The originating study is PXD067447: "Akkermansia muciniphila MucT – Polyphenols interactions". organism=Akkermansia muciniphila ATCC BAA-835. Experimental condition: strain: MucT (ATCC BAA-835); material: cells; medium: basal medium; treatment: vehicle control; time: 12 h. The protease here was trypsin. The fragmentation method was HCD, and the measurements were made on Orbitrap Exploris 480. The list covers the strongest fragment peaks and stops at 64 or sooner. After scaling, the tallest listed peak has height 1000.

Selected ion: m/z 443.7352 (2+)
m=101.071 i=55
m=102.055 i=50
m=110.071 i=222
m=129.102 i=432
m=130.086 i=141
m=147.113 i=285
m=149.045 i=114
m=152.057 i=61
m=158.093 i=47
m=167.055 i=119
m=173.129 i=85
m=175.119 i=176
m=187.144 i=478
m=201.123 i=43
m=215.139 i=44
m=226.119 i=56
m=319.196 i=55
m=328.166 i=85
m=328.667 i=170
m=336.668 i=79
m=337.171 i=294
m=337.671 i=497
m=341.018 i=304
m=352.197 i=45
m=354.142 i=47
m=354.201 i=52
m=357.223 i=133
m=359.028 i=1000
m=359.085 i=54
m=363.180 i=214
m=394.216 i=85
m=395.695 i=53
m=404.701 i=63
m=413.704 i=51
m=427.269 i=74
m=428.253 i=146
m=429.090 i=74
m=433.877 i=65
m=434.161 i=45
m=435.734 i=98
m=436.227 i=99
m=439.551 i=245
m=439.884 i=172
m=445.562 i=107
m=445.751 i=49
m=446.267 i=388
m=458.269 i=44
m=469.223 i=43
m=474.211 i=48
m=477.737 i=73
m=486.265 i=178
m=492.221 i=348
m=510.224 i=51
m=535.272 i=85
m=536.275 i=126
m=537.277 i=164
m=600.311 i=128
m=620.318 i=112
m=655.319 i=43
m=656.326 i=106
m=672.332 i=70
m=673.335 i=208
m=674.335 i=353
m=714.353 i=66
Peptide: TLHTDATK
Assignment confidence: 0.98
Modifications: none; Calculated mass: 885.4556 Da; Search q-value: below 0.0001; Source protein: Polyprenyl synthetase (Amuc_1597, B2ULN0); Position in protein: 235-242; Observed mass: 885.456 Da
Peak labels:
110.071	immonium H
129.102	y1-H2O
130.086	y1-NH3
147.113	y1
187.144	a2
215.139	b2
319.196	y3
336.668	y6++
352.197	b3
535.272	y5
672.332	y6